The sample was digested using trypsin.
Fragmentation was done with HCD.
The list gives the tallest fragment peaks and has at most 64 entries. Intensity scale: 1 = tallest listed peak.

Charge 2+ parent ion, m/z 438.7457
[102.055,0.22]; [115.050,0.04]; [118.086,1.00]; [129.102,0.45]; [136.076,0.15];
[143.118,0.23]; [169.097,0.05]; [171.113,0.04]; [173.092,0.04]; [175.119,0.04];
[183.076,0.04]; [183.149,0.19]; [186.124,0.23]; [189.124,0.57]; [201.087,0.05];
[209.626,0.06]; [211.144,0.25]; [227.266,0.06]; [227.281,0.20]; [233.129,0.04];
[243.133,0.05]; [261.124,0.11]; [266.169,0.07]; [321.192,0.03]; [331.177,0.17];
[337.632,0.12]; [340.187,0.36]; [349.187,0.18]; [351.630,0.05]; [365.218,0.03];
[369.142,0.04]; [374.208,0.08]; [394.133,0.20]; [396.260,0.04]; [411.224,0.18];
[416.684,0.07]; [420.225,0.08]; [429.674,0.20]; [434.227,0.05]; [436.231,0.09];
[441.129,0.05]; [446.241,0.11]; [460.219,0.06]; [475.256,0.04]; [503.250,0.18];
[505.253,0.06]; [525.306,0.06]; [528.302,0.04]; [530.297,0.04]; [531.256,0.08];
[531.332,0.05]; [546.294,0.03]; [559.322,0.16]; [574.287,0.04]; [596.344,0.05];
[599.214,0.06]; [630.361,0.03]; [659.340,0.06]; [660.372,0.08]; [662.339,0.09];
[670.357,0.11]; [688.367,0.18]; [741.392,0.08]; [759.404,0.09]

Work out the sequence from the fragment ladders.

Given a precursor m/z of 438.7457 and a charge of 2+, the neutral mass equals 875.477 Da.

y ladder from the C-terminus, baseline water + proton = 19.018:
y1 118.086: +99.068 = V
y2 189.124: +71.038 = A
y 528.302: +339.178 = a gap, left open
Taking the last y ion from MH+ leaves 348.18 = a gap, left open

b ions, from the N-terminus, starting at a proton (1.007):
b2 186.124: +185.117 = maybe G + K; order not shown
b3 349.187: +163.063 = Y
b4 446.241: +97.054 = P
b5 559.322: +113.081 = L/I
b6 688.367: +129.045 = E
b7 759.404: +71.037 = A
Delta (MH+ - H2O - last b): 99.07 = V

Together the steps give {185.117}YPLEAV, with each open stretch written as its mass. Mass does not tell L from I, so L stands for either.

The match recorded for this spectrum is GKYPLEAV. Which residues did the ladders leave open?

GK weighs 185.116, for the gap of 185.117.
Calculated mass 875.475 Da; observed 875.477 Da.

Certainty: 0.99
Peaks accounted for:
118.086 y1
189.124 y2
340.187 int PLE
186.124 b2
102.055 imm E
503.250 int YPLE
349.187 b3
688.367 b6
411.224 int PLEA
331.177 b3-18
559.322 b5
136.076 imm Y
670.357 b6-18
446.241 b4
759.404 b7
660.372 a6
374.208 int YPL
741.392 b7-18
169.097 b2-17
531.332 a5
171.113 y2-18
528.302 y5
321.192 a3